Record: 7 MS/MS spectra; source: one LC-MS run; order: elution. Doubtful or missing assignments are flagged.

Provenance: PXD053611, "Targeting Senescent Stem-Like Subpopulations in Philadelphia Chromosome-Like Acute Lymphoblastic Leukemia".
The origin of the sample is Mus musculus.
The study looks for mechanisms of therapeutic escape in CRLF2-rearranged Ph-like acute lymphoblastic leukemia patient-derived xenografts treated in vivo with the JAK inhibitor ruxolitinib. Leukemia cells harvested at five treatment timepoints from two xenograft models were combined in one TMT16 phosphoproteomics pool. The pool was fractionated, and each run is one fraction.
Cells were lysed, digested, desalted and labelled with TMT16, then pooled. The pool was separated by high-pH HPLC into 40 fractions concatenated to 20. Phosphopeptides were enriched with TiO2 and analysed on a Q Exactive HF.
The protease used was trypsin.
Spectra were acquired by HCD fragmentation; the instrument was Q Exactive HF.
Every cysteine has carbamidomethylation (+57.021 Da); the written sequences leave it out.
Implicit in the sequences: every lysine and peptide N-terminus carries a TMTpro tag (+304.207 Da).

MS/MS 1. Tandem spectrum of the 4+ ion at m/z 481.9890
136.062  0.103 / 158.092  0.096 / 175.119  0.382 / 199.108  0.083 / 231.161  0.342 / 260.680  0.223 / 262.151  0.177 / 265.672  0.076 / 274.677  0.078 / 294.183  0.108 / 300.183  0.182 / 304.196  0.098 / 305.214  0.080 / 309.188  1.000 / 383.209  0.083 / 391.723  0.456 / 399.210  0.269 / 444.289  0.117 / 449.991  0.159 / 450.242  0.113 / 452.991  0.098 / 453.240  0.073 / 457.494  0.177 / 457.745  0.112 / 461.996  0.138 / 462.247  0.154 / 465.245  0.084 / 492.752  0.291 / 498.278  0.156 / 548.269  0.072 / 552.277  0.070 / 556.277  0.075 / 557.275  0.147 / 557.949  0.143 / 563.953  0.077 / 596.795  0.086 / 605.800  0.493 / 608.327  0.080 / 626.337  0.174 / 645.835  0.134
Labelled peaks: 175.119: y1 +R | 262.151: y2 +S | 399.210: y3 +H | 498.278: y4 +V | 626.337: y5 +Q | 391.723: y6^2 +R | 492.752: y8^2 +SD | 557.275: y9^2 +E | 605.800: y10^2 +P | 231.161: b1^2 +R | 274.677: b2^2 +S | 158.092: y1-NH3 | 608.327: y5-H2O | 383.209: y6-NH3^2 | 548.269: y9-H2O^2 | 596.795: y10-H2O^2 | 265.672: b2-H2O^2 | 309.188: b3-H3PO4^2 | 457.494: precursor-H3PO4^4 | 305.214: intact tag | 457.745: precursor-H3PO4^4 isotope
Shortlist: {"RSS(+79.97)PESDRQVHSR": "strong, 95%"}
Modified residues: phosphorylation on S3
Matched intensity: 68%

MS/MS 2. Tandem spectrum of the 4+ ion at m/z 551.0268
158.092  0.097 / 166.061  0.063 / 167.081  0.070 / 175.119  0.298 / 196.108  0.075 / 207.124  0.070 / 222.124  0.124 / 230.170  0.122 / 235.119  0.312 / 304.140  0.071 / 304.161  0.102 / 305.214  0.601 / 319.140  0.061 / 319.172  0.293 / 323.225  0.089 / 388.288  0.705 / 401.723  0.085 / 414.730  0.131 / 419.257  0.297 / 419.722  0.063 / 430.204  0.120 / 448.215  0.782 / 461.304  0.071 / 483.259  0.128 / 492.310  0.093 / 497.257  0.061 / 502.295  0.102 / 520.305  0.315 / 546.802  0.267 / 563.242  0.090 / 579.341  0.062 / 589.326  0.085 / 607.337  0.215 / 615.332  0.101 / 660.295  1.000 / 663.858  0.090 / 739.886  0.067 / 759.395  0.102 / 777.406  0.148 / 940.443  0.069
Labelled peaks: 175.119: y1 +R | 319.172: y3 +GS | 448.215: y4 +E | 563.242: y5 +D | 660.295: y6 +P | 546.802: y7^2 +K | 615.332: y8^2 +H | 663.858: y9^2 +P | 419.257: b1 +N | 520.305: b2 +T | 607.337: b3 +S | 158.092: y1-NH3 | 430.204: y4-H2O | 502.295: b2-H2O | 589.326: b3-H2O | 777.406: b5-H3PO4 | 492.310: a2 | 579.341: a3 | 207.124: internal-PH-CO | 235.119: internal-PH | 305.214: intact tag
Shortlist: {"NTSTS(+79.97)PHKPDEGSR": "strong, 90%", "NTST(+79.97)SPHKPDEGSR": "very weak, 10%"}
Same sequence; the site is what is uncertain.
Modified residues: phosphorylation on S5
Matched intensity: 71%

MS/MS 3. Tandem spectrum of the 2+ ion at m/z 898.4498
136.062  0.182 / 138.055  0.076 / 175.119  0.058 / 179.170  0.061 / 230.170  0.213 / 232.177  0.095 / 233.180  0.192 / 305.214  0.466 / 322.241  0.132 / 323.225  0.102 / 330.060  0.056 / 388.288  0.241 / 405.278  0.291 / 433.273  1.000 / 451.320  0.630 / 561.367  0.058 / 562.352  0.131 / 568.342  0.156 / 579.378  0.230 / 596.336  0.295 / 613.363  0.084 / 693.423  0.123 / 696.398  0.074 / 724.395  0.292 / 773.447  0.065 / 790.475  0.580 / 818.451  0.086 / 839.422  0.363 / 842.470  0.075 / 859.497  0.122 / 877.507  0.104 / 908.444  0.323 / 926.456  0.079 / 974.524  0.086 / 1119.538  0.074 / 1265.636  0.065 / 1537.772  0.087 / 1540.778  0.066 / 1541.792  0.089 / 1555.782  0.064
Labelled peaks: 451.320: y1 +K | 579.378: y2 +Q | 693.423: y3 +N | 790.475: y4 +P | 433.273: b1 +Q | 596.336: b2 +Y | 724.395: b3 +Q | 839.422: b4 +D | 561.367: y2-H2O | 562.352: y2-NH3 | 773.447: y4-NH3 | 859.497: y5-H3PO4 | 974.524: y6-H3PO4 | 1265.636: y8-H3PO4 | 908.444: b5-H3PO4 | 1119.538: b7-H3PO4 | 405.278: a1 | 568.342: a2 | 696.398: a3 | 305.214: intact tag
Shortlist: {"QYQDS(+79.97)PNQK": "very strong, 99%"}
Modified residues: phosphorylation on S5
Matched intensity: 72%

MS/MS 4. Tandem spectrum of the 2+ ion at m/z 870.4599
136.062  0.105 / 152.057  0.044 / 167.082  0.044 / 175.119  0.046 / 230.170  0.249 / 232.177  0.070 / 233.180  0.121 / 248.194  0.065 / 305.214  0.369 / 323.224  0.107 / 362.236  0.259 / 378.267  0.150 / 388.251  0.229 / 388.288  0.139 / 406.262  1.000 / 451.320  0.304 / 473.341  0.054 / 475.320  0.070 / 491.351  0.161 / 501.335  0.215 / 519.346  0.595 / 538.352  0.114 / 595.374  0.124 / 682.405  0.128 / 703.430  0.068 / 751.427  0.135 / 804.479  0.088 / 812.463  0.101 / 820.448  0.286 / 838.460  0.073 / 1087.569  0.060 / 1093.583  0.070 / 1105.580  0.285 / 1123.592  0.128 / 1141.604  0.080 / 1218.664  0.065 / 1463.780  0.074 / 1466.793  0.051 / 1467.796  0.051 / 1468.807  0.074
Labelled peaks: 451.320: y1 +K | 538.352: y2 +S | 595.374: y3 +G | 682.405: y4 +S | 406.262: b1 +T | 519.346: b2 +L | 703.430: b4 +PS | 804.479: b5 +T | 751.427: y5-H3PO4 | 838.460: y6-H3PO4 | 1123.592: y9-H3PO4 | 501.335: b2-H2O | 378.267: a1 | 491.351: a2 | 305.214: intact tag
Shortlist: {"TLPSTSS(+79.97)SGSK": "strong, 85%", "TLPSTS(+79.97)SSGSK": "very weak, 10%"}
Same sequence; the site is what is uncertain.
Modified residues: phosphorylation on S7
Matched intensity: 57%

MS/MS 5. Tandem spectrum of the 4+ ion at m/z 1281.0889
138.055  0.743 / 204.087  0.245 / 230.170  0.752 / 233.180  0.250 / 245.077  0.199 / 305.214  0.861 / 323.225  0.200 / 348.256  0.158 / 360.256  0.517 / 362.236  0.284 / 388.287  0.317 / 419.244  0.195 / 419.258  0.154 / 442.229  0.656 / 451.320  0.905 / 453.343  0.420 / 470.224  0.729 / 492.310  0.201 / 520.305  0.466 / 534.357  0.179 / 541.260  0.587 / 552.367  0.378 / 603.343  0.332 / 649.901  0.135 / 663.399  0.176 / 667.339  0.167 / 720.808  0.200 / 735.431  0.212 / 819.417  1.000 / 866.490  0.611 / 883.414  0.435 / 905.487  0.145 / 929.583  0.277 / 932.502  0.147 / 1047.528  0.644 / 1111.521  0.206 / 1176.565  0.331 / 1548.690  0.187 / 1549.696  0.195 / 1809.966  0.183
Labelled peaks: 451.320: y1 +K | 552.367: y2 +T | 866.490: y5 +GEQ | 649.901: y6^2 +K | 735.431: y8^2 +GN | 362.236: b1 +G | 419.258: b2 +G | 520.305: b3 +T | 667.339: b4 +M(+15.99) | 883.414: b6 +TD | 1111.521: b8 +LD | 534.357: y2-H2O | 663.399: y3-NH3 | 603.343: b4-CH4SO | 819.417: b6-CH4SO | 932.502: b7-CH4SO | 1047.528: b8-CH4SO | 1176.565: b9-CH4SO | 492.310: a3 | 305.214: intact tag
Shortlist: {"GGTM(+15.99)TDLDEQDDES(+79.97)M(+15.99)ETTGKDEDENSTGNKGEQTK": "very weak, 25%", "GGTM(+15.99)TDLDEQDDESM(+15.99)ETTGKDEDENS(+79.97)TGNKGEQTK": "very weak, 20%", "GGTM(+15.99)TDLDEQDDESM(+15.99)ET(+79.97)TGKDEDENSTGNKGEQTK": "very weak, 15%", "GGTM(+15.99)TDLDEQDDESM(+15.99)ETT(+79.97)GKDEDENSTGNKGEQTK": "very weak, 15%", "anything else": "very weak, 25%"}
Same sequence; the site is what is uncertain.

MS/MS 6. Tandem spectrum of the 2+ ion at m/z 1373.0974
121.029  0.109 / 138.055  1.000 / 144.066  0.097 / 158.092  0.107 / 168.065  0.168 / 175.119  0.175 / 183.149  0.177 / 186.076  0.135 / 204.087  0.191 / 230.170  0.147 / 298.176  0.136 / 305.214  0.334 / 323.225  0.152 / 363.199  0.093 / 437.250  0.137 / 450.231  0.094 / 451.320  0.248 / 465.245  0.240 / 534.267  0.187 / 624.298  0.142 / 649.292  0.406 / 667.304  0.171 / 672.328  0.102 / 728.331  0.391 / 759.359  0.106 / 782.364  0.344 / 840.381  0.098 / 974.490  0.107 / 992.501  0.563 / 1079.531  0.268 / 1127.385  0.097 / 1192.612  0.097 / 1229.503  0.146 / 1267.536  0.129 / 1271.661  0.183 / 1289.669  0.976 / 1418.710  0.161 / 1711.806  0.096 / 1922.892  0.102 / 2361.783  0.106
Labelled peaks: 175.119: y1 +R | 363.199: y3 +TS | 450.231: y4 +S | 624.298: y6 +SS | 782.364: y8 +SA | 992.501: y10 +PI | 1079.531: y11 +S | 1192.612: y12 +L | 1289.669: y13 +P | 1418.710: y14 +E | 465.245: b1 +C | 667.304: b3 +SD | 158.092: y1-NH3 | 974.490: y10-H2O | 1271.661: y13-H2O | 534.267: b2-H2O | 649.292: b3-H2O | 1229.503: b8-H3PO4 | 437.250: a1 | 298.176: internal-PLS | 305.214: intact tag
Shortlist: {"CSDNS(+79.97)SYEEPLSPISASSSTSR": "weak, 40%", "CS(+79.97)DNSSYEEPLSPISASSSTSR": "very weak, 35%", "CSDNSS(+79.97)YEEPLSPISASSSTSR": "very weak, 25%"}
Same sequence; the site is what is uncertain.

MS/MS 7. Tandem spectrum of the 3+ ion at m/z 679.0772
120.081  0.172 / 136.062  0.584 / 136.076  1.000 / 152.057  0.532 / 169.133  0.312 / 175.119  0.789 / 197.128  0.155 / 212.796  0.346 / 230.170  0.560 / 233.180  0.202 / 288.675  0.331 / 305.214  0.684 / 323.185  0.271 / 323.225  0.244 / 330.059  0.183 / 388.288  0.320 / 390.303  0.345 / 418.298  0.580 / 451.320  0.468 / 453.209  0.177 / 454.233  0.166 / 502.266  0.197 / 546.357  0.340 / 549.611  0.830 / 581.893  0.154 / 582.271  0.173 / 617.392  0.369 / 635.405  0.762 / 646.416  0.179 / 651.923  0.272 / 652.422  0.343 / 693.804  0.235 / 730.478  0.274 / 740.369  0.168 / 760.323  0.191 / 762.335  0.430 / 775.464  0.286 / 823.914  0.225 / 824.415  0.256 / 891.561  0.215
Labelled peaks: 451.320: y1 +K | 635.405: y3 +PS | 418.298: b1 +I | 546.357: b2 +Q | 617.392: b3 +A | 730.478: b4 +L | 581.893: b5^2 +K | 775.464: y5-H3PO4 | 651.923: b7-H3PO4^2 | 390.303: a1 | 646.416: precursor-H3PO4^3 | 305.214: intact tag | 652.422: b7-H3PO4^2 isotope
Shortlist: {"IQALKAS(+79.97)PSK": "very strong, 99%"}
Modified residues: phosphorylation on S7
Matched intensity: 35%